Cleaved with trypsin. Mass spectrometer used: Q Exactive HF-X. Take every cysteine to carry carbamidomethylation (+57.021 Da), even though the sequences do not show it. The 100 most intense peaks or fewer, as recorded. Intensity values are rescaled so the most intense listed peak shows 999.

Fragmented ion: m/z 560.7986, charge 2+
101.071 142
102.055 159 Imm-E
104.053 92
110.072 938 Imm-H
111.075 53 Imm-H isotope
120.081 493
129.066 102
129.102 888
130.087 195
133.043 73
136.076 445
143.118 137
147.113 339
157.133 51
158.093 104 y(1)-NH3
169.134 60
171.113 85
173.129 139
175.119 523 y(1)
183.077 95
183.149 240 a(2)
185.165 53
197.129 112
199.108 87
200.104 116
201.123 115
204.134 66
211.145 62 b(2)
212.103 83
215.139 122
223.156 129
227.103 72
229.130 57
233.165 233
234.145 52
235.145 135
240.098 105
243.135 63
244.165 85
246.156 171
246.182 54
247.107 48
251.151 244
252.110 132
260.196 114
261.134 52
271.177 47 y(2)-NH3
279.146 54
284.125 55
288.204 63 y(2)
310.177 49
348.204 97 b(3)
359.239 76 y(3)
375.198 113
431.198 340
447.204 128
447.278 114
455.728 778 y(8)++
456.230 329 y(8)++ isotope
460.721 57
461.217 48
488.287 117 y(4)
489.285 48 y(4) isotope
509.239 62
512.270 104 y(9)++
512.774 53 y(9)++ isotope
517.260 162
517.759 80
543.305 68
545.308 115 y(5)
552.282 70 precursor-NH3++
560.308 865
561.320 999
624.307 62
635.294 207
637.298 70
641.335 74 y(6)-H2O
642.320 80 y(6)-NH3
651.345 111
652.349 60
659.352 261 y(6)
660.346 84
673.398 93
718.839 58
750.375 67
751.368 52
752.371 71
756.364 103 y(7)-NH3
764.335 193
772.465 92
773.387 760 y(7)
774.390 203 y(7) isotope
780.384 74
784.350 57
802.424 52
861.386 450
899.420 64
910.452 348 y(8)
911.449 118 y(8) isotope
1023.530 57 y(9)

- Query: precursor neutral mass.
  1119.583 Da, where the mass equals 2 times (m/z − 1.00728).

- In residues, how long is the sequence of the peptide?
  Peptide length = 10 residues.

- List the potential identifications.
  PLHNNGEAIR
Confidence: 99%